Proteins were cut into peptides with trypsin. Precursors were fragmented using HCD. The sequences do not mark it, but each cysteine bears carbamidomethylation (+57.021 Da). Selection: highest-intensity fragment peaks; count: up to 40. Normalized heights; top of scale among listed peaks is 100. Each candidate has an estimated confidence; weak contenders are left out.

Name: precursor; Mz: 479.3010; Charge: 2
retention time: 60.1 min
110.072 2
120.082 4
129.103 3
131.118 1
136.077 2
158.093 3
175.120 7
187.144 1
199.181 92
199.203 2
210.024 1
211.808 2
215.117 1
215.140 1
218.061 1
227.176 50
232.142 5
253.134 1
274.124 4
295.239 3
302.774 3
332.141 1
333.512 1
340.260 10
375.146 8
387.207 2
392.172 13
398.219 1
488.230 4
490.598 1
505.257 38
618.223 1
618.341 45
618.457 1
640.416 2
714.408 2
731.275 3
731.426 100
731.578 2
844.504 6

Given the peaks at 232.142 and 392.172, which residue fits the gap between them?
Measured gap 160.030 versus residue mass 160.031: a match to cysteine (C) with carbamidomethylation.

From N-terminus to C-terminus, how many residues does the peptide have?
A total of 8 residues.

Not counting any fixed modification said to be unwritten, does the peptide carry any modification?
No modifications to list.

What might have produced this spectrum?
LILLLCGR, probability 99%

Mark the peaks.
158.09 y1-17, 175.12 y1, 199.18 a2, 215.12 y2-17, 218.06 int. CG, 227.18 b2, 232.14 y2, 253.13 y4(2+), 274.12 int. LC, 340.26 b3, 375.15 y3-17, 387.21 int. LLC, 392.17 y3, 488.23 y4-17, 505.26 y4, 618.34 y5, 731.43 y6, 844.50 y7

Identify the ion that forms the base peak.
m/z 731.426 is labelled y6, which refers to the last 6 residues (LLLCGR), charge 1+.

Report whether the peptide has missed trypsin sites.
Count: 0.

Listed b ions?
b2 and b3.